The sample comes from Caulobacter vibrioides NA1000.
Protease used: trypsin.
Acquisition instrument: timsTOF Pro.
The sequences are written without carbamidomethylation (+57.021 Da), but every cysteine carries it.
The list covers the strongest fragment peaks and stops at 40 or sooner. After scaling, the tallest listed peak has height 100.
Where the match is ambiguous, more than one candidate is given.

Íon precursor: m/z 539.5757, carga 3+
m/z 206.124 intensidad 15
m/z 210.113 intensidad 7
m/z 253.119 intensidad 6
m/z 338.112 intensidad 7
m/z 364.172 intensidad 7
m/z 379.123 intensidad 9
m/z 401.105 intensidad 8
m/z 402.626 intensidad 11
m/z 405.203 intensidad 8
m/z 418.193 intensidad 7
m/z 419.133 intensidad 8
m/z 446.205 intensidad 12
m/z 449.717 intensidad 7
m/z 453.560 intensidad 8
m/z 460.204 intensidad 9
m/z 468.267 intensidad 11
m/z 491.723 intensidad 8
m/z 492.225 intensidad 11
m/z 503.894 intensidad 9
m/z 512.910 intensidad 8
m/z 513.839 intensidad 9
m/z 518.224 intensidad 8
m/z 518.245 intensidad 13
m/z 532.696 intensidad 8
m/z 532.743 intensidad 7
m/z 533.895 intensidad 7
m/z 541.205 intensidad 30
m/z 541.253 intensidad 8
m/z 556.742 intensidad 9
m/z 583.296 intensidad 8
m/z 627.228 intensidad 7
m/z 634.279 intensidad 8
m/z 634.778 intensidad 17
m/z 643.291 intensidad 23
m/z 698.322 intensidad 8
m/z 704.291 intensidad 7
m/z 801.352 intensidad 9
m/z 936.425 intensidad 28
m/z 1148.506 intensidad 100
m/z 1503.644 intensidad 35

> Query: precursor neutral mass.
It comes to 1615.705 Da, via (m/z − 1.00728) × 3.

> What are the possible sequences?
IM(ox)AHPDTHDDGHVR
Confidence: very strong, 99%

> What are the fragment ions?
y3++ at 206.124, y4 at 468.267, y5 at 583.296, y6 at 698.322, y7++ at 418.193, y8 at 936.425, y10 at 1148.506, y11++ at 643.291, y13 at 1503.644, b8++ at 460.204, y11-H2O++ at 634.279, y11-NH3++ at 634.778, parent-CH4SO+++ at 518.245, parent-NH3+++ at 533.895